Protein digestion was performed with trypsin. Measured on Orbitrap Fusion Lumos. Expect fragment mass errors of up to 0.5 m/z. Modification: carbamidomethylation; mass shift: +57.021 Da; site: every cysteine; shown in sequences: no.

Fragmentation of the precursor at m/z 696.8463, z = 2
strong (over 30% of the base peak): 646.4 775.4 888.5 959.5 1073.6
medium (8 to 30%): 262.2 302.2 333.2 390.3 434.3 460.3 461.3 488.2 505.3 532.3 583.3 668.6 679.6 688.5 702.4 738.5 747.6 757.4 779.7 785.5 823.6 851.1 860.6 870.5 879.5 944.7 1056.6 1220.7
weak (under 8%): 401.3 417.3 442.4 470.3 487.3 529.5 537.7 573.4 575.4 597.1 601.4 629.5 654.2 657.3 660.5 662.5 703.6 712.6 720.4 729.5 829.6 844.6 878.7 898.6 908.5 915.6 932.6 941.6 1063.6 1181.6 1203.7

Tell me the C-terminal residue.
R = arginine.

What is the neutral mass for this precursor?
It is 1391.678 Da, since (m/z − 1.00728) × 2 gives that value.

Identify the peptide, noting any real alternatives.
ATFNALENAAQSR (confidence 99%)

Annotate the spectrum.
y2: 262.2
b3-H2O: 302.2
y3: 390.3
b4-NH3: 417.3
b4: 434.3
y4: 461.3
b5-H2O: 487.3
b5-NH3: 488.2
b5: 505.3
y5: 532.3
b6-NH3: 601.4
y6: 646.4
b7-H2O: 729.5
y7-H2O: 757.4
y7: 775.4
y8-H2O: 870.5
y8: 888.5
b9: 932.6
y9-H2O: 941.6
y9: 959.5
y10-NH3: 1056.6
y10: 1073.6
y11-NH3: 1203.7
y11: 1220.7

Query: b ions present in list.
b4, b5 and b9.

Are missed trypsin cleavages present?
None present.

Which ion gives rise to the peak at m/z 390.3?
m/z 390.3 is due to y3, that is, the last 3 residues (QSR), charge 1+.

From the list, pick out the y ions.
y2, y3, y4, y5, y6, y7, y8, y9, y10 and y11.